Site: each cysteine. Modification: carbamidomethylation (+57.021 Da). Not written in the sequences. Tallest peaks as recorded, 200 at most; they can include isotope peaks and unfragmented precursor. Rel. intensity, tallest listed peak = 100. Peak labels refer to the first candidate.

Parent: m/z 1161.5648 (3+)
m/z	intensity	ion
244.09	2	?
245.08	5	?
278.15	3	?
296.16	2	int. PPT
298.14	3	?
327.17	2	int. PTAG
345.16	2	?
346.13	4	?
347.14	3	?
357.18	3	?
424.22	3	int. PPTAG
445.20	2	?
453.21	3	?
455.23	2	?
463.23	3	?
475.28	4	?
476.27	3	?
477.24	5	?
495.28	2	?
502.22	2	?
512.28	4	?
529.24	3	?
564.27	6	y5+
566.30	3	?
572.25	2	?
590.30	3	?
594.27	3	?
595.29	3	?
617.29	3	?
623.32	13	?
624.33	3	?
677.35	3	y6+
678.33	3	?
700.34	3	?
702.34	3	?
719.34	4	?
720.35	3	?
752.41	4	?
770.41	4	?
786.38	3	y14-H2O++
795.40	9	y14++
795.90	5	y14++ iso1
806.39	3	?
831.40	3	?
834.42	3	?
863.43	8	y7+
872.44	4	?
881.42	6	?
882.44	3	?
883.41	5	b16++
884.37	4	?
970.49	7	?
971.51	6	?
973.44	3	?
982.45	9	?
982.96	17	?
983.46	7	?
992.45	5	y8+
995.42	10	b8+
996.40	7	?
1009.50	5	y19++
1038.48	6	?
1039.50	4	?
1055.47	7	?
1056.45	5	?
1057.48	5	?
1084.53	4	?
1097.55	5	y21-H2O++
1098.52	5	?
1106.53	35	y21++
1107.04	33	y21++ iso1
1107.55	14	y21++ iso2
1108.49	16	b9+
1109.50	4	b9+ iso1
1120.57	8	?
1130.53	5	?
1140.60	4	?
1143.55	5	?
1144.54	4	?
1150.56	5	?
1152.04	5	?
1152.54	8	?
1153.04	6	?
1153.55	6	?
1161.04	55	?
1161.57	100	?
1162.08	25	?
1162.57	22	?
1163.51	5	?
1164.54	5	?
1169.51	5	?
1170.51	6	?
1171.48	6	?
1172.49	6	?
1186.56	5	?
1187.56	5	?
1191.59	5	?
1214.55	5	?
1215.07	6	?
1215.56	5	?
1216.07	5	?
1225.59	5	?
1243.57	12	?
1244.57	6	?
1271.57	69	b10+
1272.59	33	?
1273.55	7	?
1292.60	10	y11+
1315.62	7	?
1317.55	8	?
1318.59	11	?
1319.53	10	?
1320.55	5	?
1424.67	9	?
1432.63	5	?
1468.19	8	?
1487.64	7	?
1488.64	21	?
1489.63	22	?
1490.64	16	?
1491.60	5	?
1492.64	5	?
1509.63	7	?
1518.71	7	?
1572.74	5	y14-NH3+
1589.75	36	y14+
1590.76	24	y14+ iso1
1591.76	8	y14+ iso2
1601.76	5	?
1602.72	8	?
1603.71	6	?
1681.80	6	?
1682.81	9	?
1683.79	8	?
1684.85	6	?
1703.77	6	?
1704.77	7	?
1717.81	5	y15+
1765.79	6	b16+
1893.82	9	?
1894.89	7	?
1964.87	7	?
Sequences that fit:
- RSESYQEDIYPPTAGAQPSLTAQEWLSGMNR (confidence 90%)
PTMs: none
Calculated mass: 3481.6208 Da
Mass error: +14.8 ppm
Observed mass: 3481.673 Da
Order not fixed by the main ion series: R1-D8, T13-A16, P18-L20, T21-Q23, S27-R31

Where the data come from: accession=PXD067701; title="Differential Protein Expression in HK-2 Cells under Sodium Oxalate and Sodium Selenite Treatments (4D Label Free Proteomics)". The sample derives from Homo sapiens. Experimental condition: strain: HK-2; material: cells. The digesting enzyme was trypsin. Setup: Q Exactive, HCD.